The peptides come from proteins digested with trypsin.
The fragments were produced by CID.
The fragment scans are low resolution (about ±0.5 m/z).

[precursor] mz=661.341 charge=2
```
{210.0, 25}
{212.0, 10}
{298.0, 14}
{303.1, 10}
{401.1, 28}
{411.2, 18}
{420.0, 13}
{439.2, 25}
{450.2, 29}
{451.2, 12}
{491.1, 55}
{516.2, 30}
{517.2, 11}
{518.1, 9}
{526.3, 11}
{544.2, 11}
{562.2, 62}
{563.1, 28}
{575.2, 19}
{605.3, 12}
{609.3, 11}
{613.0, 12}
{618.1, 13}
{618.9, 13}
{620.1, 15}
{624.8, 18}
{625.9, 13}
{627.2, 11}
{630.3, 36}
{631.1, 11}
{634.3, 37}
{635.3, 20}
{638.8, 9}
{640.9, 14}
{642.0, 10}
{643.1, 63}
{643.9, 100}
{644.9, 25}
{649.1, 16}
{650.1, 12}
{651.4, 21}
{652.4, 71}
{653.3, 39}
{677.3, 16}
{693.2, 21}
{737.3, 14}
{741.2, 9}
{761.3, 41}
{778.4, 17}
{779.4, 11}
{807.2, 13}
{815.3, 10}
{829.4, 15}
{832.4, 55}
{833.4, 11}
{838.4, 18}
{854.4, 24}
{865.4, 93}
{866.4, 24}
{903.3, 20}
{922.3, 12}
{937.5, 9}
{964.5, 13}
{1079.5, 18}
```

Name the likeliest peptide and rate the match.
ELDVSTNLFQR
Chance of being right: 0.99
Not ruled out: none

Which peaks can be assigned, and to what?
865.4 y7; 652.4 parent-18^2; 450.2 y3; 439.2 b4-18; 854.4 b8-18; 866.4 y7+i; 1079.5 y9; 778.4 y6; 677.3 y5; 964.5 y8; 627.2 b6-18; 544.2 b5; 779.4 y6+i; 303.1 y2; 741.2 b7-18

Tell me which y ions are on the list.
y2, y3, y5, y6, y7, y8 and y9.

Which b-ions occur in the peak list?
b5.

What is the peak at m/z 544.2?
m/z 544.2 represents b5, namely the first 5 residues (ELDVS), charge 1+.

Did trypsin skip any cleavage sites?
No site was missed.